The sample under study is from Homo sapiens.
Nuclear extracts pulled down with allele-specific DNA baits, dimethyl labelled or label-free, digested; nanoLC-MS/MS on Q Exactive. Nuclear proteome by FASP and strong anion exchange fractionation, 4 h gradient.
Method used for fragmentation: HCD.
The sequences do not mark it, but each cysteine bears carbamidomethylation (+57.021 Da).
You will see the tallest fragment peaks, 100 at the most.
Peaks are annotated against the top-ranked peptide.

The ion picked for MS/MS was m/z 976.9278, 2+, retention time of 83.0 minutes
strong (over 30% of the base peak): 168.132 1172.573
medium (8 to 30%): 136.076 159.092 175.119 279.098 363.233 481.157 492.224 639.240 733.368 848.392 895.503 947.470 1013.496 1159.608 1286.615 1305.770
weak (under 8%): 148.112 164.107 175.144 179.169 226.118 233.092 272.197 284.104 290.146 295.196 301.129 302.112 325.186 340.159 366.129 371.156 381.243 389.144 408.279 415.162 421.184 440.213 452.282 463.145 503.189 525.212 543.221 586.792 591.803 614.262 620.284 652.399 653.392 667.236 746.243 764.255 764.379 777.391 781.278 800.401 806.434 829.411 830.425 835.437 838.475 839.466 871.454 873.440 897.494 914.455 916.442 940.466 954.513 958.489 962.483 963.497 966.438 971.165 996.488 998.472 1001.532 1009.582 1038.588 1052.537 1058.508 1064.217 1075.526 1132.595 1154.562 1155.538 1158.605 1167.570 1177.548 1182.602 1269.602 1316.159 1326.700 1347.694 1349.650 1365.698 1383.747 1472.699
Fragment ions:
mz,ion
175.119,y1
290.146,y2
421.184,y3
492.224,y4
620.284,y5
733.368,y6
848.392,y7
947.470,y8
1075.526,y9
1172.573,y10
586.792,y10(2+)
1286.615,y11
1472.699,y12
279.098,b2
366.129,b3
481.157,b4
667.236,b5
781.278,b6
1154.562,y10-H2O
1155.538,y10-NH3
1269.602,y11-NH3
463.145,b4-H2O
764.255,b6-NH3
639.240,a5
226.118,PQ internal
301.129,WN internal
302.112,DW internal
325.186,PQV internal
340.159,NPQ internal
389.144,SDW internal
440.213,PQVD internal
503.189,SDWN internal
136.076,imm Y
159.092,imm W
Possible peptides:
* YDSDWNPQVDLQAMDR: 99%
PTMs: none; Chemical formula: C83H121N23O30S; Mass error: +2.1 ppm; Share of listed intensity explained: 55%; Precursor neutral mass: 1951.841 Da; Order not fixed by the main ion series: Y1-D2